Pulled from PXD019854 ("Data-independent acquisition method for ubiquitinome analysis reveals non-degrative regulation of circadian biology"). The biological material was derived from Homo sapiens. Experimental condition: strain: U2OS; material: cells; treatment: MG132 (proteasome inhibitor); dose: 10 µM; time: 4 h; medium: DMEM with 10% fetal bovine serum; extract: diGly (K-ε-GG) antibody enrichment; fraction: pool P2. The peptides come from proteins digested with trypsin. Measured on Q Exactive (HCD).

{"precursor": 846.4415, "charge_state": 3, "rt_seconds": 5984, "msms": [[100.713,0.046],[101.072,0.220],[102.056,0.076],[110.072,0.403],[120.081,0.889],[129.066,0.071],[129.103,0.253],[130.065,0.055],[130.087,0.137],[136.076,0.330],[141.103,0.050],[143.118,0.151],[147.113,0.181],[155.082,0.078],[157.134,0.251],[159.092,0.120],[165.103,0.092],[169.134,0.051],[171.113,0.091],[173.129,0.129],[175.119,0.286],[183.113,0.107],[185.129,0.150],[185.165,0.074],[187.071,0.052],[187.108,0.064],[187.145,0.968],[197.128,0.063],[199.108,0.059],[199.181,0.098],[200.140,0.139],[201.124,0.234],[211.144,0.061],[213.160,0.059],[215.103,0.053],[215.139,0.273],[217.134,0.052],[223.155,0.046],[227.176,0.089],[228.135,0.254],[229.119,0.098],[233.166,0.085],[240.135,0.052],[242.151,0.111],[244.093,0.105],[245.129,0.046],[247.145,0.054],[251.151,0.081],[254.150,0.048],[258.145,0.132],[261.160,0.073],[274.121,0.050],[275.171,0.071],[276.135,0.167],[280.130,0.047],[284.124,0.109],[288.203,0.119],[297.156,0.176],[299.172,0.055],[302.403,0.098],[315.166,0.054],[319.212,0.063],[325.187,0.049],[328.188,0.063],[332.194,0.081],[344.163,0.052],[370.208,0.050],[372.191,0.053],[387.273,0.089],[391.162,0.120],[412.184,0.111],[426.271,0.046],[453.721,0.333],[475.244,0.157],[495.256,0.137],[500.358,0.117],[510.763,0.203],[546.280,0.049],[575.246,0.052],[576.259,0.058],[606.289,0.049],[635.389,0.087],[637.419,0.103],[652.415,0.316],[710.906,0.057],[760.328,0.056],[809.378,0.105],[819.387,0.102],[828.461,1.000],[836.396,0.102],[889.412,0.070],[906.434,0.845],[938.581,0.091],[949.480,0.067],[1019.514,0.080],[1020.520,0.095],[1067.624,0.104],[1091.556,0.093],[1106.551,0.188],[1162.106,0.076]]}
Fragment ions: 147.113 y1 +K; 275.171 y2 +Q; 332.194 y3 +G; 495.256 y4 +Y; 809.378 y7 +GEQ; 906.434 y8 +P; 453.721 y8²⁺; 1019.514 y9 +L; 1106.551 y10 +S; 276.135 b2 +FQ; 391.162 b3 +D; 836.396 b7; 949.480 b8 +I; 1020.520 b9 +A; 1091.556 b10 +A; 129.103 y1-H2O; 130.087 y1-NH3; 258.145 y2-NH3; 315.166 y3-NH3; 606.289 y5-NH3; 889.412 y8-NH3; 242.151 int. GIA; 284.124 int. PGE; 299.172 int. AIN; 370.208 int. AAIN; 412.184 int. PGEQ; 575.246 int. PGEQY; 101.072 immonium Q; 102.056 immonium E; 120.081 immonium F; 136.076 immonium Y
Peptide: FQDQFLGIAAINISLPGEQYGQK
P(correct): 99%
Elemental formula: C116H177N29O35
Monoisotopic mass: 2536.2962 Da
Precursor error: +2.6 ppm
Backbone bonds with an ion: 14 of 22
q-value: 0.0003
Stretches of unproven order: F1-Q2, Q4-G7, I11-I13, G17-Q19